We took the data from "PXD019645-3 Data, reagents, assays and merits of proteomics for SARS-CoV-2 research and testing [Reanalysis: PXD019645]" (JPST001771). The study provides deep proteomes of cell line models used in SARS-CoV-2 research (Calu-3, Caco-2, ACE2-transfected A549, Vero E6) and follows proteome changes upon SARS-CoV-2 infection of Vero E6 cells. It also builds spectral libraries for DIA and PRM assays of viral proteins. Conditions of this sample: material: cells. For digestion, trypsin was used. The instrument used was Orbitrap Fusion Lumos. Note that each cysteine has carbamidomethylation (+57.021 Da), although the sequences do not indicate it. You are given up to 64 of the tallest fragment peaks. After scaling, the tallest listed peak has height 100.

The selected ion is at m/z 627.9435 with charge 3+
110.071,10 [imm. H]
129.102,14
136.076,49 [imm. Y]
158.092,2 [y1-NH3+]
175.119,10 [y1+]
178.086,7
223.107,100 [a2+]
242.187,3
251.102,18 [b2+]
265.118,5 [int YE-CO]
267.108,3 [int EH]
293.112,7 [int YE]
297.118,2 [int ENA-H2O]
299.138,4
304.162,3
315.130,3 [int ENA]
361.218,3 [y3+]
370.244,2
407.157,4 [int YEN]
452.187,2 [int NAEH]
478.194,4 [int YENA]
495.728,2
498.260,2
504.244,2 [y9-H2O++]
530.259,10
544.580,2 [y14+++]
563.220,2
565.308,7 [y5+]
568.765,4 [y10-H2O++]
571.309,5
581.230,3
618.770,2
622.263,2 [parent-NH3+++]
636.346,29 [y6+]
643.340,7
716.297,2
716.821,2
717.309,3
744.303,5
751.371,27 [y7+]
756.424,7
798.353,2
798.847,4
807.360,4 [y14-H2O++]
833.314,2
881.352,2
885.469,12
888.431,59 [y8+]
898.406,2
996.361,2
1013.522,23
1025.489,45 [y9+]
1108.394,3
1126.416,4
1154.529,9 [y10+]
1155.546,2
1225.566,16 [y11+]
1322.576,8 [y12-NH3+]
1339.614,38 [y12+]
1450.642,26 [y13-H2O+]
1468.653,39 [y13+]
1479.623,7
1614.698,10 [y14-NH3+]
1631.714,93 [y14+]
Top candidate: SYYENAEHHDAGFSVR [99%]
Theoretical neutral mass: 1880.8078 Da
Mass error: +0.5 ppm
Matched intensity: 81%
Cleavages seen: 12 of 15
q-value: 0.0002
Precursor neutral mass: 1880.809 Da
Residues whose order the peaks leave open: S1-Y2, G12-F13, S14-V15